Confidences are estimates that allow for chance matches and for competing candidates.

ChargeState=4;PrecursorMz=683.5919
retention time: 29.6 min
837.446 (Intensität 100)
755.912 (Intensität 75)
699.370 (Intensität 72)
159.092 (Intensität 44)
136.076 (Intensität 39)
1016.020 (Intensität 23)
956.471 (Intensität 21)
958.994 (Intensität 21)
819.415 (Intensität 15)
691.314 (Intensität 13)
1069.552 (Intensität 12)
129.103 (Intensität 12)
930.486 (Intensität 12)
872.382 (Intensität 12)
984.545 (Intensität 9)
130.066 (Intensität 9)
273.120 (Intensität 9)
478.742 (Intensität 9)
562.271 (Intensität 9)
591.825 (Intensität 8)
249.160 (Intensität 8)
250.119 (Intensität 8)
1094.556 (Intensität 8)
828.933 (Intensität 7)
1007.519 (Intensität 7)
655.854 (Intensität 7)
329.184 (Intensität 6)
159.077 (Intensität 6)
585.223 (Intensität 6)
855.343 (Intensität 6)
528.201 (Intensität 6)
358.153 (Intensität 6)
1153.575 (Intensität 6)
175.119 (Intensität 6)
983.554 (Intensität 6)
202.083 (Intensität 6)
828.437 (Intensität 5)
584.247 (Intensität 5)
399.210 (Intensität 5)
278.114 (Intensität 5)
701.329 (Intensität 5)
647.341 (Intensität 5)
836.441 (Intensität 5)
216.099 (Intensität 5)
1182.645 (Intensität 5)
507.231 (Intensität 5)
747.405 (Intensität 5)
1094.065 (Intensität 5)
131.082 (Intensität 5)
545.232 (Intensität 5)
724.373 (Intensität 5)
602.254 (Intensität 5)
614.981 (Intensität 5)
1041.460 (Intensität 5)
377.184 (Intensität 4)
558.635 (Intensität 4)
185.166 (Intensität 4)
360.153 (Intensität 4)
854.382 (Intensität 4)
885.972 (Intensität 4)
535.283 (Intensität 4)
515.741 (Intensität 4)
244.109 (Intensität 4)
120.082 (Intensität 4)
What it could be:
* TGNSNAGVNGWYLSQILHKEYHSR: low, 50%
* TGNSNAGVNGWYLSQLLHKEYHSR: low, 50%
Neutral mass: 2730.338 Da
Matched peaks for the leading candidate:
837.446  y13^2
755.912  y12^2
699.370  y11^2
159.092  imm. W
136.076  imm. Y
1016.020  y16^2
956.471  y7
958.994  y15^2
819.415  y6
691.314  y5
1069.552  y8
930.486  y14^2
872.382  b10
273.120  b3
478.742  y7^2
562.271  y4
591.825  y9^2
828.933  y13-NH3^2
655.854  y10^2
329.184  internal LSQ
159.077  b2
585.223  b7-NH3
528.201  b6-NH3
358.153  internal NGW
175.119  y1
202.083  internal NS
828.437  y13-H2O^2
584.247  b7-H2O
399.210  y3
701.329  b8
647.341  y10-NH3^2
216.099  internal SQ
1182.645  y9
747.405  y12-NH3^2
1094.065  y18^2
131.082  a2
545.232  b6
602.254  b7
558.635  y13^3
360.153  b4
854.382  b10-H2O
535.283  y8^2
244.109  internal GW

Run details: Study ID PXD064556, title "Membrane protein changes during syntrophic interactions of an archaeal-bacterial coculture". The study covers Nitratidesulfovibrio vulgaris str. Hildenborough and Methanococcus maripaludis S2. Recorded for this sample: treatment: monoculture; material: whole cells; medium: CCMA medium, anaerobic, 37 °C; time: stationary phase. The protease used was trypsin. Acquisition: HCD on Orbitrap Exploris 480.